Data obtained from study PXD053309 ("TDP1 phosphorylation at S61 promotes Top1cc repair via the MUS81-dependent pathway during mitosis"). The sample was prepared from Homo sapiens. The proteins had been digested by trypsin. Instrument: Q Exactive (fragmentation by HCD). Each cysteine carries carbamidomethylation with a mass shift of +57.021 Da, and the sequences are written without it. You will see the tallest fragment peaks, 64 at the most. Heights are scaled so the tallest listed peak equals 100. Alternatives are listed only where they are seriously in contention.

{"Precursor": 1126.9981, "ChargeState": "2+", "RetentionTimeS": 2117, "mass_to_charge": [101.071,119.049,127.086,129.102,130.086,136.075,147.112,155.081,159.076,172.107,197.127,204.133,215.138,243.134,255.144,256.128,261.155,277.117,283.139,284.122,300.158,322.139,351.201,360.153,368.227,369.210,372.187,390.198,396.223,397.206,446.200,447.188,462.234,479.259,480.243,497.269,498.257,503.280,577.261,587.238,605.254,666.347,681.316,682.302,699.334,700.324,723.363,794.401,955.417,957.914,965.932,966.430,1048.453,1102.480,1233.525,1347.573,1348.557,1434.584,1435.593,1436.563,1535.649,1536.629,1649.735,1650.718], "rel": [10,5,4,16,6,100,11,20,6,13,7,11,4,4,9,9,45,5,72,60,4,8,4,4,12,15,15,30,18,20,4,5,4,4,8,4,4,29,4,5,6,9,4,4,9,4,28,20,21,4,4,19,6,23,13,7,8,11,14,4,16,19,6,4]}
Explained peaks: none
Putative IDs: no reliable match
Measured neutral mass: 2251.982 Da